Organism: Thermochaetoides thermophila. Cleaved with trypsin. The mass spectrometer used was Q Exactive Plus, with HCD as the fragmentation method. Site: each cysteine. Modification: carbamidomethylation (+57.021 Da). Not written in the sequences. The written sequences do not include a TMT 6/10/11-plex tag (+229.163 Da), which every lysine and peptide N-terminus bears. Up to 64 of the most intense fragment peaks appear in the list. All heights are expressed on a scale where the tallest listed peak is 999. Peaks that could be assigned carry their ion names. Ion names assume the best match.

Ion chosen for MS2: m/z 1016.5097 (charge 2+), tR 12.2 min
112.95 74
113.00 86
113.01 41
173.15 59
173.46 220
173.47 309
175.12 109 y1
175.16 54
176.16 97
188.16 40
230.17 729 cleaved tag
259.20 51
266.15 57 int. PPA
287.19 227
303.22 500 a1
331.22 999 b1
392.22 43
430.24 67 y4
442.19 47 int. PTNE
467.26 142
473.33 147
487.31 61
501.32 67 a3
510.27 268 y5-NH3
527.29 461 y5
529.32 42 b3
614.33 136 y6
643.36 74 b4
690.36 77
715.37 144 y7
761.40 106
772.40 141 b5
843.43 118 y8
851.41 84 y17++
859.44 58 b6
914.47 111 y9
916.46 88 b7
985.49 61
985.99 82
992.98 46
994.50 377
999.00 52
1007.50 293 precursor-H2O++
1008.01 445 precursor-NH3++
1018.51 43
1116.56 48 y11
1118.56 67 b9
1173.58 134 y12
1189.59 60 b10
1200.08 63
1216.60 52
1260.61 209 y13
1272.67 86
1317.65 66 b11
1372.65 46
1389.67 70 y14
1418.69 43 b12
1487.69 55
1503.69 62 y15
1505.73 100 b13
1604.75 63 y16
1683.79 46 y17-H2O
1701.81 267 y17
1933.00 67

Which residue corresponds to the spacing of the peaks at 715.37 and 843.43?
The spacing of 128.06 matches glutamine (Q), whose residue mass is 128.06.

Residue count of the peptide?
It has 18 residues.

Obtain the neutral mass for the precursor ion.
Computed: 2031.005 Da. Method: (m/z − 1.00728) × 2.

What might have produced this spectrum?
1. TPTNESGTTAQTSPPASR (0.99)

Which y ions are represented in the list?
y1, y4, y5, y6, y7, y8, y9, y11, y12, y13, y14, y15, y16 and y17.

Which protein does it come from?
non-specific serine/threonine protein kinase (CTHT_0025530, G0S601, Chaetomium thermophilum), residues 339 to 356.

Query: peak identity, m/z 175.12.
The ion observed at m/z 175.12 is y1. It represents the last residue (R), charge 1+.

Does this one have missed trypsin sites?
There are none.